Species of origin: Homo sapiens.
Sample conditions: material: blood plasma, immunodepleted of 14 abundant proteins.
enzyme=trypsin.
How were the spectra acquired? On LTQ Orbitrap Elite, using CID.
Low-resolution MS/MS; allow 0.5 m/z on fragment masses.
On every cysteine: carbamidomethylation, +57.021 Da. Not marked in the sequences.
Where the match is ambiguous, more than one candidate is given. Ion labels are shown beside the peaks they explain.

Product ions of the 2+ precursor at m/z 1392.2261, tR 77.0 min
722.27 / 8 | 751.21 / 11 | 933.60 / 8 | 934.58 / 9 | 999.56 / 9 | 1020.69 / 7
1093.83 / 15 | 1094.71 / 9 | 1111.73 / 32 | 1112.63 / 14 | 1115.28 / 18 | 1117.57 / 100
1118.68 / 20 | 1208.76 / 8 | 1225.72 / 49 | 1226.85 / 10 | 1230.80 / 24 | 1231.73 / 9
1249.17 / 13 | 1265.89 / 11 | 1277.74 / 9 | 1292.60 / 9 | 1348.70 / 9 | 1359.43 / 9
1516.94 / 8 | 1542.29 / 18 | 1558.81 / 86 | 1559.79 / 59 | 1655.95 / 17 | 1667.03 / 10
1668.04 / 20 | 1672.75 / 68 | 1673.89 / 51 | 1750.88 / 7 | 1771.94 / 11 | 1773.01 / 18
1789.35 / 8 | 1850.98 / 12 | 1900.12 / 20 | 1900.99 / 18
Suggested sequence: unassigned
Neutral mass: 2782.438 Da